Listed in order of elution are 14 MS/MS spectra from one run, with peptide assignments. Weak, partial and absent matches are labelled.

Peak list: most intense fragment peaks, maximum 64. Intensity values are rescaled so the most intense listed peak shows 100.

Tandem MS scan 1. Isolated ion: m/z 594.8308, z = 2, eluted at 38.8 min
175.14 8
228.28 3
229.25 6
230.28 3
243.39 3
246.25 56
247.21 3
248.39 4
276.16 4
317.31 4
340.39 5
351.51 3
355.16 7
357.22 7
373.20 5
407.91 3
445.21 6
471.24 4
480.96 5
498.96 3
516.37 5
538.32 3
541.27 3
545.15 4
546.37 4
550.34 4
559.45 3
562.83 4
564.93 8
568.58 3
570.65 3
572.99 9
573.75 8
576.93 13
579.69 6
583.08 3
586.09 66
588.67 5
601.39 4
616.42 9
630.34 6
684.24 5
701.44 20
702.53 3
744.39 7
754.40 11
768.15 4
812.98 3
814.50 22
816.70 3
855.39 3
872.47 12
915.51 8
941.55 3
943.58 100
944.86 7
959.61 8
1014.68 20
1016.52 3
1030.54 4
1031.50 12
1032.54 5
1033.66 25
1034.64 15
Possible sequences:
- (tmt)-SQQGALEAR	99%
Error: +0.8 ppm
Order not fixed by the main ion series: none
Peak assignments:
175.14 8 y1
228.28 3 y2-H2O
229.25 6 y2-NH3
230.28 3 ?
243.39 3 ?
246.25 56 y2
247.21 3 ?
248.39 4 ?
276.16 4 ?
317.31 4 b1
340.39 5 ?
351.51 3 ?
355.16 7 ?
357.22 7 y3-H2O
373.20 5 ?
407.91 3 ?
445.21 6 b2
471.24 4 ?
480.96 5 ?
498.96 3 ?
516.37 5 ?
538.32 3 ?
541.27 3 y5-H2O
545.15 4 ?
546.37 4 ?
550.34 4 ?
559.45 3 y5
562.83 4 ?
564.93 8 ?
568.58 3 ?
570.65 3 ?
572.99 9 ?
573.75 8 ?
576.93 13 ?
579.69 6 ?
583.08 3 ?
586.09 66 p-H2O 2+
588.67 5 ?
601.39 4 ?
616.42 9 y6
630.34 6 b4
684.24 5 ?
701.44 20 b5
702.53 3 b5 isotope
744.39 7 y7
754.40 11 ?
768.15 4 ?
812.98 3 ?
814.50 22 b6
816.70 3 ?
855.39 3 ?
872.47 12 y8
915.51 8 a7
941.55 3 ?
943.58 100 b7
944.86 7 ?
959.61 8 ?
1014.68 20 b8
1016.52 3 ?
1030.54 4 ?
1031.50 12 ?
1032.54 5 ?
1033.66 25 ?
1034.64 15 ?

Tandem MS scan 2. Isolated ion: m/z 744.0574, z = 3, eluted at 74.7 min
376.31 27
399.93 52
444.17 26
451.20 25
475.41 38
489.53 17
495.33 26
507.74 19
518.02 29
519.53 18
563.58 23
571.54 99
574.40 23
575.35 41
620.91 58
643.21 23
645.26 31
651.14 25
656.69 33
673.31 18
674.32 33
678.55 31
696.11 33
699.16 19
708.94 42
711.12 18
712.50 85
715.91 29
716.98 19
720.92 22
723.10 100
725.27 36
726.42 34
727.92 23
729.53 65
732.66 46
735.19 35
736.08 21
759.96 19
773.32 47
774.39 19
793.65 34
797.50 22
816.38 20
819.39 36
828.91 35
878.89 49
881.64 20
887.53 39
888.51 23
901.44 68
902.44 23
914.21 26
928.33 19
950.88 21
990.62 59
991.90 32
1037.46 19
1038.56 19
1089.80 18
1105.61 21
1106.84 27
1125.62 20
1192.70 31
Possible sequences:
- (tmt)-TMGPTVAFASHQQAVATQR	99%
Error: -1.1 ppm
Order not fixed by the main ion series: M2-G3, P4-V6, F8-A9, T17-R19
Peak assignments:
376.31 27 ?
399.93 52 ?
444.17 26 b2-H2O or b7 2+
451.20 25 y8 2+
475.41 38 y4
489.53 17 ?
495.33 26 ?
507.74 19 ?
518.02 29 ?
519.53 18 ?
563.58 23 y10 2+
571.54 99 y16 3+
574.40 23 y5
575.35 41 ?
620.91 58 ?
643.21 23 ?
645.26 31 y6
651.14 25 ?
656.69 33 ?
673.31 18 ?
674.32 33 ?
678.55 31 ?
696.11 33 ?
699.16 19 ?
708.94 42 ?
711.12 18 ?
712.50 85 ?
715.91 29 ?
716.98 19 ?
720.92 22 ?
723.10 100 ?
725.27 36 ?
726.42 34 ?
727.92 23 ?
729.53 65 b12 2+
732.66 46 ?
735.19 35 ?
736.08 21 ?
759.96 19 ?
773.32 47 y7
774.39 19 y7 isotope
793.65 34 b13 2+
797.50 22 ?
816.38 20 b6
819.39 36 ?
828.91 35 b14 2+
878.89 49 b15 2+
881.64 20 ?
887.53 39 b7
888.51 23 b7 isotope
901.44 68 y8
902.44 23 y8 isotope
914.21 26 b16 2+
928.33 19 ?
950.88 21 y18 2+
990.62 59 ?
991.90 32 ?
1037.46 19 ?
1038.56 19 y9
1089.80 18 ?
1105.61 21 b9
1106.84 27 ?
1125.62 20 y10
1192.70 31 b10

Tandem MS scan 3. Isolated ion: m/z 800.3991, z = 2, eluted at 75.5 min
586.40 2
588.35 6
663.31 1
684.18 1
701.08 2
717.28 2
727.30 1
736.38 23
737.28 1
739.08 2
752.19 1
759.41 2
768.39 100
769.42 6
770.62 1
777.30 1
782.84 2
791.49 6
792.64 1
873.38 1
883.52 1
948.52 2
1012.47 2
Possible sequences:
- (tmt)-GWDEGVM(ox)GM(ox)K(tmt)	90%
Error: -0.1 ppm
Order not fixed by the main ion series: G1-D3, G5-K10
Peak assignments:
586.40 2 ?
588.35 6 b3
663.31 1 ?
684.18 1 ?
701.08 2 ?
717.28 2 b4
727.30 1 ?
736.38 23 ?
737.28 1 ?
739.08 2 ?
752.19 1 ?
759.41 2 ?
768.39 100 ?
769.42 6 ?
770.62 1 ?
777.30 1 ?
782.84 2 ?
791.49 6 p-H2O 2+
792.64 1 ?
873.38 1 ?
883.52 1 ?
948.52 2 ?
1012.47 2 y7

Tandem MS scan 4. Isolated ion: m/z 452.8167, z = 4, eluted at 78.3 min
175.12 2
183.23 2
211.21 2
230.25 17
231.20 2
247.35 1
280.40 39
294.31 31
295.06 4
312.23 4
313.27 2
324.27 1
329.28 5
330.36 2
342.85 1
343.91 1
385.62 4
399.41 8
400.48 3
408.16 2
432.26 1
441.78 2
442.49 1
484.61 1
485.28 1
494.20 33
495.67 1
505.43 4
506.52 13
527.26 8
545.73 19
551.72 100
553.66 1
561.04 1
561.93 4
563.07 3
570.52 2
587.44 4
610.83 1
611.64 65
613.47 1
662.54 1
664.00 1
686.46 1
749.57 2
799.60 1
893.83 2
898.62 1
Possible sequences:
- (tmt)-K(tmt)PIIVLK(tmt)PGR	99%
Error: -0.2 ppm
Order not fixed by the main ion series: P2-I3, I4-V5, P8-G9
Peak assignments:
175.12 2 y1
183.23 2 ?
211.21 2 ?
230.25 17 ?
231.20 2 ?
247.35 1 ?
280.40 39 ?
294.31 31 b1 2+
295.06 4 ?
312.23 4 y3-NH3
313.27 2 ?
324.27 1 ?
329.28 5 y3
330.36 2 ?
342.85 1 ?
343.91 1 ?
385.62 4 ?
399.41 8 b3 2+
400.48 3 ?
408.16 2 y9 3+
432.26 1 ?
441.78 2 ?
442.49 1 ?
484.61 1 ?
485.28 1 ?
494.20 33 b7 3+
495.67 1 ?
505.43 4 b5 2+
506.52 13 y7 2+
527.26 8 ?
545.73 19 b9 3+
551.72 100 ?
553.66 1 ?
561.04 1 ?
561.93 4 b6 2+
563.07 3 ?
570.52 2 ?
587.44 4 b1
610.83 1 ?
611.64 65 y9 2+
613.47 1 ?
662.54 1 ?
664.00 1 ?
686.46 1 ?
749.57 2 ?
799.60 1 ?
893.83 2 ?
898.62 1 ?

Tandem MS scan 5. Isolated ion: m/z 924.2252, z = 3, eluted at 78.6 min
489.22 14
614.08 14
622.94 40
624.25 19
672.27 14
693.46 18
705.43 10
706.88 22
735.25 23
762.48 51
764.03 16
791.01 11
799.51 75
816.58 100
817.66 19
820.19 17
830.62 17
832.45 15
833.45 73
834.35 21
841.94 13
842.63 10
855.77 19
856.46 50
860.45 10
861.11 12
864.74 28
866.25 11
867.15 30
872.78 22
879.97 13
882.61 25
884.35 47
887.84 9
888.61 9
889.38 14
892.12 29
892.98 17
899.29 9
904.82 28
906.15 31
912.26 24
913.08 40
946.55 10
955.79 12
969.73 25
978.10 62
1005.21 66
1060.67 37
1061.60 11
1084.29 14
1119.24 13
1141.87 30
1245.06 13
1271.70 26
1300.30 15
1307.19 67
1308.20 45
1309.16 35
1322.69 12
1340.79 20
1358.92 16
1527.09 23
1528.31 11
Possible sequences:
- (tmt)-K(tmt)NDAK(tmt)PAGQINIAGSEIK(tmt)	99%
Error: +0.5 ppm
Order not fixed by the main ion series: K1-D3, A4-K5, P6-A7, G8-I10, S15-E16, I17-K18
Peak assignments:
489.22 14 y2
614.08 14 ?
622.94 40 b5 2+
624.25 19 ?
672.27 14 ?
693.46 18 ?
705.43 10 y4
706.88 22 ?
735.25 23 ?
762.48 51 y5
764.03 16 y13 2+
791.01 11 ?
799.51 75 b9 2+ or b17 3+
816.58 100 b3
817.66 19 b3 isotope
820.19 17 ?
830.62 17 ?
832.45 15 ?
833.45 73 y6
834.35 21 y6 isotope
841.94 13 ?
842.63 10 ?
855.77 19 ?
856.46 50 b10 2+
860.45 10 ?
861.11 12 ?
864.74 28 ?
866.25 11 ?
867.15 30 ?
872.78 22 ?
879.97 13 ?
882.61 25 ?
884.35 47 ?
887.84 9 ?
888.61 9 ?
889.38 14 ?
892.12 29 ?
892.98 17 ?
899.29 9 ?
904.82 28 ?
906.15 31 ?
912.26 24 ?
913.08 40 b11 2+
946.55 10 y7
955.79 12 ?
969.73 25 ?
978.10 62 y15 2+
1005.21 66 b13 2+
1060.67 37 y8
1061.60 11 y8 isotope
1084.29 14 ?
1119.24 13 ?
1141.87 30 b16 2+
1245.06 13 ?
1271.70 26 ?
1300.30 15 ?
1307.19 67 ?
1308.20 45 ?
1309.16 35 ?
1322.69 12 ?
1340.79 20 ?
1358.92 16 y11
1527.09 23 y13
1528.31 11 ?

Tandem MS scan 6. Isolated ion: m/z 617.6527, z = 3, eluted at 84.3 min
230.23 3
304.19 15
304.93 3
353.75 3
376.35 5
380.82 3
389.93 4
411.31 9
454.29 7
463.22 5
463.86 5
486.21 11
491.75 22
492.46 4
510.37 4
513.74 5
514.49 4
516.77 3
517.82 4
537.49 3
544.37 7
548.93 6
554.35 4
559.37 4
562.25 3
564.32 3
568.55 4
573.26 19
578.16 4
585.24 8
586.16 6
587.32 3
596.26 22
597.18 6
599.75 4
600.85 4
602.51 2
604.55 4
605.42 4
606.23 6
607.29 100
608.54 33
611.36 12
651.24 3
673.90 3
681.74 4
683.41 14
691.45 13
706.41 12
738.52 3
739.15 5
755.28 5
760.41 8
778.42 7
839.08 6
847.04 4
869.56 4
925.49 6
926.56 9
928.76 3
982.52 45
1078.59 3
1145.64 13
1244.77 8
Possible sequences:
- (tmt)-C(cam)TAESFGYVPVVHR	99%
Error: +0.8 ppm
Order not fixed by the main ion series: C1-A3, V12-H13
Peak assignments:
230.23 3 ?
304.19 15 y5 2+ or y8-NH3 3+
304.93 3 ?
353.75 3 ?
376.35 5 ?
380.82 3 ?
389.93 4 ?
411.31 9 y3
454.29 7 ?
463.22 5 ?
463.86 5 y8 2+
486.21 11 ?
491.75 22 b7 2+
492.46 4 ?
510.37 4 y4
513.74 5 ?
514.49 4 ?
516.77 3 ?
517.82 4 ?
537.49 3 y9 2+
544.37 7 b3-H2O
548.93 6 ?
554.35 4 ?
559.37 4 ?
562.25 3 b3
564.32 3 ?
568.55 4 ?
573.26 19 b8 2+
578.16 4 ?
585.24 8 ?
586.16 6 ?
587.32 3 ?
596.26 22 ?
597.18 6 ?
599.75 4 ?
600.85 4 ?
602.51 2 ?
604.55 4 ?
605.42 4 ?
606.23 6 ?
607.29 100 y5
608.54 33 ?
611.36 12 ?
651.24 3 ?
673.90 3 ?
681.74 4 ?
683.41 14 ?
691.45 13 b4
706.41 12 y6
738.52 3 ?
739.15 5 ?
755.28 5 ?
760.41 8 b5-H2O
778.42 7 b5
839.08 6 b13 2+
847.04 4 ?
869.56 4 y7
925.49 6 b6
926.56 9 y8
928.76 3 ?
982.52 45 b7
1078.59 3 ?
1145.64 13 b8
1244.77 8 b9

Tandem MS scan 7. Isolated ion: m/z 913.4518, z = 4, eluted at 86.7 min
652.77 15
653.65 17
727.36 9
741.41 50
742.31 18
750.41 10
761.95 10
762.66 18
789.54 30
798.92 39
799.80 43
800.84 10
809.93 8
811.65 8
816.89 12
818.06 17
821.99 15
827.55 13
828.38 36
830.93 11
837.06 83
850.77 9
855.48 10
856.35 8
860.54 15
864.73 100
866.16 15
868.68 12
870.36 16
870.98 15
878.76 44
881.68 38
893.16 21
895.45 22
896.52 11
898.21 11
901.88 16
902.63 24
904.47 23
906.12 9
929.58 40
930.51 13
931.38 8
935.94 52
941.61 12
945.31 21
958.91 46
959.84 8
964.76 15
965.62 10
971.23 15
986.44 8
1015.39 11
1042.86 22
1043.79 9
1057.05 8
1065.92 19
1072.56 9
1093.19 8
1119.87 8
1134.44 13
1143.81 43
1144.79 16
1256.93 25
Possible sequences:
- (tmt)-TC(cam)PDDK(tmt)ESGEC(cam)QYTHQLTLTSPTPAISR	99%
Error: +0.6 ppm
Order not fixed by the main ion series: T1-E10, C11-Q16, T18-L19, P22-R28
Peak assignments:
652.77 15 ?
653.65 17 ?
727.36 9 ?
741.41 50 y7
742.31 18 y7 isotope
750.41 10 ?
761.95 10 ?
762.66 18 ?
789.54 30 b10 2+
798.92 39 ?
799.80 43 ?
800.84 10 ?
809.93 8 ?
811.65 8 ?
816.89 12 ?
818.06 17 ?
821.99 15 ?
827.55 13 ?
828.38 36 y8
830.93 11 ?
837.06 83 b17 3+
850.77 9 ?
855.48 10 ?
856.35 8 ?
860.54 15 ?
864.73 100 ?
866.16 15 ?
868.68 12 ?
870.36 16 ?
870.98 15 ?
878.76 44 ?
881.68 38 ?
893.16 21 ?
895.45 22 ?
896.52 11 ?
898.21 11 ?
901.88 16 ?
902.63 24 ?
904.47 23 ?
906.12 9 ?
929.58 40 y9
930.51 13 y9 isotope
931.38 8 ?
935.94 52 ?
941.61 12 ?
945.31 21 ?
958.91 46 ?
959.84 8 ?
964.76 15 ?
965.62 10 ?
971.23 15 ?
986.44 8 ?
1015.39 11 ?
1042.86 22 ?
1043.79 9 ?
1057.05 8 ?
1065.92 19 ?
1072.56 9 ?
1093.19 8 ?
1119.87 8 ?
1134.44 13 ?
1143.81 43 y11
1144.79 16 y11 isotope
1256.93 25 y12

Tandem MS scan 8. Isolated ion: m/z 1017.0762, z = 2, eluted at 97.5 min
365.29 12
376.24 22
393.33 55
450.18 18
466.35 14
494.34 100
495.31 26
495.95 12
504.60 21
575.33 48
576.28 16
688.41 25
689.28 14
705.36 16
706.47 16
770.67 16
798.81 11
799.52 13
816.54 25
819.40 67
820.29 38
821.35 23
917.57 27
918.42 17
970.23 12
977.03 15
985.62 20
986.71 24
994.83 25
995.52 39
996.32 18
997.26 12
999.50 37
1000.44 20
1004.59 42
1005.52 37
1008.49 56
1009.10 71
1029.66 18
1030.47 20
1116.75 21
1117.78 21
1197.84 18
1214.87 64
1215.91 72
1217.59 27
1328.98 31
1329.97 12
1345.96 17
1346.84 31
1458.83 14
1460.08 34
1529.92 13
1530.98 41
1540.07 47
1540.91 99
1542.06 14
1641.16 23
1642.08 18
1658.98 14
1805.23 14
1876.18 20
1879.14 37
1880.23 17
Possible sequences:
- (tmt)-YTPNNPLSTQIAQK(tmt)	99%
Error: +1.0 ppm
Order not fixed by the main ion series: P3-N4, Q10-I11
Peak assignments:
365.29 12 a1
376.24 22 y1
393.33 55 b1
450.18 18 ?
466.35 14 a2
494.34 100 b2
495.31 26 b2 isotope
495.95 12 ?
504.60 21 ?
575.33 48 y3
576.28 16 y3 isotope
688.41 25 y4 or b4-NH3
689.28 14 ?
705.36 16 b4
706.47 16 ?
770.67 16 y12 2+
798.81 11 ?
799.52 13 y5-NH3
816.54 25 y5
819.40 67 b5
820.29 38 b5 isotope
821.35 23 ?
917.57 27 y6
918.42 17 y6 isotope
970.23 12 ?
977.03 15 ?
985.62 20 ?
986.71 24 ?
994.83 25 ?
995.52 39 ?
996.32 18 ?
997.26 12 ?
999.50 37 ?
1000.44 20 ?
1004.59 42 y7
1005.52 37 ?
1008.49 56 p-H2O 2+
1009.10 71 ?
1029.66 18 b7
1030.47 20 ?
1116.75 21 b8
1117.78 21 y8
1197.84 18 ?
1214.87 64 y9
1215.91 72 ?
1217.59 27 b9
1328.98 31 y10
1329.97 12 y10 isotope
1345.96 17 ?
1346.84 31 ?
1458.83 14 b11
1460.08 34 ?
1529.92 13 b12
1530.98 41 ?
1540.07 47 y12
1540.91 99 ?
1542.06 14 ?
1641.16 23 y13
1642.08 18 y13 isotope
1658.98 14 ?
1805.23 14 ?
1876.18 20 ?
1879.14 37 ?
1880.23 17 ?

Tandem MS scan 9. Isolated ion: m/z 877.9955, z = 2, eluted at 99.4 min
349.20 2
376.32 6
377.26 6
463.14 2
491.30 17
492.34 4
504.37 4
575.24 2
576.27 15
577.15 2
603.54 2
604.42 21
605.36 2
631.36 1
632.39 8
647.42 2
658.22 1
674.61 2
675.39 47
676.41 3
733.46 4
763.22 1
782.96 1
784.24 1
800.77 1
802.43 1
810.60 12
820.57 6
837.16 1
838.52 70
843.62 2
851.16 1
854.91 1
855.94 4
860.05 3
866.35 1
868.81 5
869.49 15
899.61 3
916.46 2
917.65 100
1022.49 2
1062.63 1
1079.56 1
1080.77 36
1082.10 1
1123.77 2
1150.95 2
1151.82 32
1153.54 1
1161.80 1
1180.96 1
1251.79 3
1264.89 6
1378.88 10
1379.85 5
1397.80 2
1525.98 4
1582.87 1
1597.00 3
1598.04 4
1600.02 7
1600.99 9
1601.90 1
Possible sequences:
- (tmt)-FNIAYPSTGAQK(tmt)	99%
Error: -0.2 ppm
Order not fixed by the main ion series: P6-S7
Peak assignments:
349.20 2 ?
376.32 6 y1
377.26 6 ?
463.14 2 ?
491.30 17 b2
492.34 4 b2 isotope
504.37 4 y2
575.24 2 y3
576.27 15 a3 or y9 2+
577.15 2 ?
603.54 2 ?
604.42 21 b3
605.36 2 b3 isotope
631.36 1 ?
632.39 8 y4
647.42 2 a4
658.22 1 ?
674.61 2 ?
675.39 47 b4
676.41 3 b4 isotope
733.46 4 y5
763.22 1 ?
782.96 1 ?
784.24 1 ?
800.77 1 ?
802.43 1 ?
810.60 12 a5
820.57 6 ?
837.16 1 ?
838.52 70 b5
843.62 2 ?
851.16 1 ?
854.91 1 ?
855.94 4 ?
860.05 3 ?
866.35 1 ?
868.81 5 ?
869.49 15 ?
899.61 3 y7-H2O
916.46 2 ?
917.65 100 y7
1022.49 2 ?
1062.63 1 ?
1079.56 1 ?
1080.77 36 y8
1082.10 1 ?
1123.77 2 ?
1150.95 2 ?
1151.82 32 y9
1153.54 1 ?
1161.80 1 ?
1180.96 1 ?
1251.79 3 b10
1264.89 6 y10
1378.88 10 y11
1379.85 5 ?
1397.80 2 ?
1525.98 4 ?
1582.87 1 ?
1597.00 3 ?
1598.04 4 ?
1600.02 7 ?
1600.99 9 ?
1601.90 1 ?

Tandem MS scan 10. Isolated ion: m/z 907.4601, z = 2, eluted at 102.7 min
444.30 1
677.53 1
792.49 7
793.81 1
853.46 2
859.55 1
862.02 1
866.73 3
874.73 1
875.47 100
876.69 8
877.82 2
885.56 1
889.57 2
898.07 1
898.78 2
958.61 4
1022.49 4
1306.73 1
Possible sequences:
- (tmt)-TLC(cam)GM(ox)VDTAAQVFR	60%
Peak assignments:
444.30 1 ?
677.53 1 ?
792.49 7 y7
793.81 1 ?
853.46 2 ?
859.55 1 ?
862.02 1 ?
866.73 3 ?
874.73 1 ?
875.47 100 ?
876.69 8 ?
877.82 2 ?
885.56 1 ?
889.57 2 ?
898.07 1 ?
898.78 2 ?
958.61 4 ?
1022.49 4 b7
1306.73 1 ?

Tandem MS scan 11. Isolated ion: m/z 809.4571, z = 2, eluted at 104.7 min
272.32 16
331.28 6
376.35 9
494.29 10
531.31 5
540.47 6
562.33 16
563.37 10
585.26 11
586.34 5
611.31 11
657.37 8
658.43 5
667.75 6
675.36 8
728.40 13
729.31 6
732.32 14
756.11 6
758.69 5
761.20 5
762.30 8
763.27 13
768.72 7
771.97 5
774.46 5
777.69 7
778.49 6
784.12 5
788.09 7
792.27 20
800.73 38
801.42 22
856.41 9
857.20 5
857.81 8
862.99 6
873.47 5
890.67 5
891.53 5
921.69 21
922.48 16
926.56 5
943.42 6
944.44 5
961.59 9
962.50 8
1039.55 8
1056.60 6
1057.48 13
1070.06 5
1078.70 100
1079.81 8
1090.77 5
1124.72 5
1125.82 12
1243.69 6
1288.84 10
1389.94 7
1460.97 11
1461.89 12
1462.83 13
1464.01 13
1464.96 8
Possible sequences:
- (tmt)-TYYAQSLWK(tmt)	99%
Error: +1.7 ppm
Order not fixed by the main ion series: none
Peak assignments:
272.32 16 ?
331.28 6 b1
376.35 9 y1
494.29 10 b2
531.31 5 ?
540.47 6 ?
562.33 16 y2
563.37 10 ?
585.26 11 ?
586.34 5 ?
611.31 11 ?
657.37 8 b3
658.43 5 ?
667.75 6 ?
675.36 8 y3
728.40 13 b4
729.31 6 b4 isotope
732.32 14 ?
756.11 6 ?
758.69 5 ?
761.20 5 ?
762.30 8 ?
763.27 13 ?
768.72 7 ?
771.97 5 ?
774.46 5 ?
777.69 7 ?
778.49 6 ?
784.12 5 ?
788.09 7 ?
792.27 20 ?
800.73 38 p-H2O 2+
801.42 22 p-NH3 2+
856.41 9 b5
857.20 5 ?
857.81 8 ?
862.99 6 ?
873.47 5 y5-NH3
890.67 5 y5
891.53 5 ?
921.69 21 ?
922.48 16 ?
926.56 5 b6-NH3
943.42 6 b6
944.44 5 ?
961.59 9 y6
962.50 8 ?
1039.55 8 b7-NH3
1056.60 6 b7
1057.48 13 ?
1070.06 5 ?
1078.70 100 ?
1079.81 8 ?
1090.77 5 ?
1124.72 5 y7
1125.82 12 ?
1243.69 6 ?
1288.84 10 ?
1389.94 7 ?
1460.97 11 ?
1461.89 12 ?
1462.83 13 ?
1464.01 13 ?
1464.96 8 ?

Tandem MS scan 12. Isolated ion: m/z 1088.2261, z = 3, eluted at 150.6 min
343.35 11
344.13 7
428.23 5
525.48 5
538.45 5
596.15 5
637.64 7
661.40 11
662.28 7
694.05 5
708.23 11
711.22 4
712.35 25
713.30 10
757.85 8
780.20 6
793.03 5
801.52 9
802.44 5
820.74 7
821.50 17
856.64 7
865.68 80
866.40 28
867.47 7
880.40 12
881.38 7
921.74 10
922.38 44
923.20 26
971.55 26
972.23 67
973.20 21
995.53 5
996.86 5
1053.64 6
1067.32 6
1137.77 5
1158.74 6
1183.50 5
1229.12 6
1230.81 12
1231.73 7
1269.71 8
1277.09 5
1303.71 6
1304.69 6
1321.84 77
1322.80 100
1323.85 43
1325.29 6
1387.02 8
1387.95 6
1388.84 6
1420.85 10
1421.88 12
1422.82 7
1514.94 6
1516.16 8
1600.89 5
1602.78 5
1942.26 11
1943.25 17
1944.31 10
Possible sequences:
- (tmt)-LPGSQPWYDLQSGALVPSGTVTAGLTM(ox)DR	90%
Error: +0.7 ppm
Order not fixed by the main ion series: P2-Q5, P6-Y8, D9-L10, G13-A14, P17-S18, G19-V21, T22-A23, G24-L25, T26-R29
Peak assignments:
343.35 11 b1
344.13 7 ?
428.23 5 ?
525.48 5 ?
538.45 5 y4
596.15 5 ?
637.64 7 ?
661.40 11 y13 2+
662.28 7 ?
694.05 5 ?
708.23 11 y6
711.22 4 y14 2+
712.35 25 b5
713.30 10 b5 isotope
757.85 8 ?
780.20 6 ?
793.03 5 ?
801.52 9 b12 2+
802.44 5 ?
820.74 7 ?
821.50 17 ?
856.64 7 b14-H2O 2+
865.68 80 b14 2+
866.40 28 y18-H2O 2+ or y18-NH3 2+
867.47 7 ?
880.40 12 y8
881.38 7 y8 isotope
921.74 10 ?
922.38 44 b15 2+
923.20 26 ?
971.55 26 b16 2+
972.23 67 ?
973.20 21 ?
995.53 5 ?
996.86 5 ?
1053.64 6 ?
1067.32 6 ?
1137.77 5 y11
1158.74 6 b8
1183.50 5 ?
1229.12 6 ?
1230.81 12 ?
1231.73 7 ?
1269.71 8 ?
1277.09 5 ?
1303.71 6 y13-H2O
1304.69 6 y13-NH3
1321.84 77 y13
1322.80 100 ?
1323.85 43 ?
1325.29 6 ?
1387.02 8 b10
1387.95 6 b10 isotope
1388.84 6 ?
1420.85 10 y14
1421.88 12 ?
1422.82 7 ?
1514.94 6 b11
1516.16 8 ?
1600.89 5 ?
1602.78 5 ?
1942.26 11 b16
1943.25 17 ?
1944.31 10 ?

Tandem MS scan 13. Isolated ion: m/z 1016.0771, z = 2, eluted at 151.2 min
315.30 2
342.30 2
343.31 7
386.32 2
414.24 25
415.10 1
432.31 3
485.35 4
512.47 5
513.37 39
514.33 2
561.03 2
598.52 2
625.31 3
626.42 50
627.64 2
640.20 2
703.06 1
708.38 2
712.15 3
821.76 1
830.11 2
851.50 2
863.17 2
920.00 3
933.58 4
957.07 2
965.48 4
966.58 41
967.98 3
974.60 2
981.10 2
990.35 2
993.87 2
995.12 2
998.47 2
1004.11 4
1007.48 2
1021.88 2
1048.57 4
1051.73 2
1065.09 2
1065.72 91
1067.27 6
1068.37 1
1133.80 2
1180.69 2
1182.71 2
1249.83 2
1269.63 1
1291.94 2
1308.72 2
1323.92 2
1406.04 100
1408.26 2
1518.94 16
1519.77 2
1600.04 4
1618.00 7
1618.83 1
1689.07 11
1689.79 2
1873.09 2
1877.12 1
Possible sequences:
- (tmt)-IAVIPQDPFLFEGTVR	99%
Error: -0.3 ppm
Order not fixed by the main ion series: P8-L10, F11-E12, G13-R16
Peak assignments:
315.30 2 ?
342.30 2 ?
343.31 7 b1
386.32 2 a2
414.24 25 b2
415.10 1 b2 isotope
432.31 3 y4
485.35 4 ?
512.47 5 ?
513.37 39 b3
514.33 2 b3 isotope
561.03 2 ?
598.52 2 a4
625.31 3 ?
626.42 50 b4
627.64 2 ?
640.20 2 ?
703.06 1 ?
708.38 2 ?
712.15 3 ?
821.76 1 ?
830.11 2 ?
851.50 2 ?
863.17 2 ?
920.00 3 ?
933.58 4 ?
957.07 2 ?
965.48 4 ?
966.58 41 b7
967.98 3 ?
974.60 2 ?
981.10 2 ?
990.35 2 ?
993.87 2 ?
995.12 2 ?
998.47 2 ?
1004.11 4 ?
1007.48 2 ?
1021.88 2 ?
1048.57 4 y9-NH3
1051.73 2 ?
1065.09 2 ?
1065.72 91 y9
1067.27 6 ?
1068.37 1 ?
1133.80 2 ?
1180.69 2 y10
1182.71 2 ?
1249.83 2 ?
1269.63 1 ?
1291.94 2 ?
1308.72 2 y11
1323.92 2 b10
1406.04 100 y12
1408.26 2 ?
1518.94 16 y13
1519.77 2 y13 isotope
1600.04 4 ?
1618.00 7 y14
1618.83 1 y14 isotope
1689.07 11 y15
1689.79 2 ?
1873.09 2 ?
1877.12 1 ?

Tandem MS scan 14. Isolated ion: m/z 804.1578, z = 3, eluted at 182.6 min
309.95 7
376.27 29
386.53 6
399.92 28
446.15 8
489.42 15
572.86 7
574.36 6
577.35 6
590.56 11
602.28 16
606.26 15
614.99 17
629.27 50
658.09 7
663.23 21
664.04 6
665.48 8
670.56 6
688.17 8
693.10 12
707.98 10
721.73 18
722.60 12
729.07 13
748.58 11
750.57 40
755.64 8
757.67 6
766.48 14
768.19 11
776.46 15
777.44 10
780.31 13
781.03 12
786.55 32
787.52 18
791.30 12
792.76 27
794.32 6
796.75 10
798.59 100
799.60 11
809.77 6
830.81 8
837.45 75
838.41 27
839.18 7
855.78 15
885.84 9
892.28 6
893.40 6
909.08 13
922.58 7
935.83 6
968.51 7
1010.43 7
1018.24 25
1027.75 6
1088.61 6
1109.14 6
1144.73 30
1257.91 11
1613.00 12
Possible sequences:
- (tmt)-FESMIPPIIGAGGIPVLLK(tmt)	90%
Error: +1.7 ppm
Order not fixed by the main ion series: F1-I5, P6-I8, A11-G12, V16-L17
Peak assignments:
309.95 7 ?
376.27 29 y1
386.53 6 ?
399.92 28 y5 2+
446.15 8 ?
489.42 15 y2
572.86 7 b8 2+
574.36 6 ?
577.35 6 y10 2+
590.56 11 ?
602.28 16 ?
606.26 15 ?
614.99 17 ?
629.27 50 b9 2+
658.09 7 b10 2+
663.23 21 ?
664.04 6 ?
665.48 8 ?
670.56 6 ?
688.17 8 ?
693.10 12 ?
707.98 10 ?
721.73 18 b12 2+
722.60 12 ?
729.07 13 ?
748.58 11 ?
750.57 40 b13 2+
755.64 8 ?
757.67 6 ?
766.48 14 ?
768.19 11 ?
776.46 15 ?
777.44 10 ?
780.31 13 ?
781.03 12 ?
786.55 32 ?
787.52 18 ?
791.30 12 ?
792.76 27 ?
794.32 6 ?
796.75 10 ?
798.59 100 y5
799.60 11 y5 isotope
809.77 6 ?
830.81 8 ?
837.45 75 b5
838.41 27 b5 isotope
839.18 7 ?
855.78 15 b15 2+
885.84 9 ?
892.28 6 ?
893.40 6 ?
909.08 13 ?
922.58 7 ?
935.83 6 ?
968.51 7 ?
1010.43 7 ?
1018.24 25 b18 2+
1027.75 6 ?
1088.61 6 ?
1109.14 6 ?
1144.73 30 b8
1257.91 11 ?
1613.00 12 b14

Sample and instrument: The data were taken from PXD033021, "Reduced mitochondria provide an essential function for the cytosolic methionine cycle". The sample was taken from Paratrimastix pyriformis. Digestion was done with trypsin. Mass spectrometer Orbitrap Fusion, fragmentation CID. Fragment masses are of low resolution, good to about 0.5 m/z.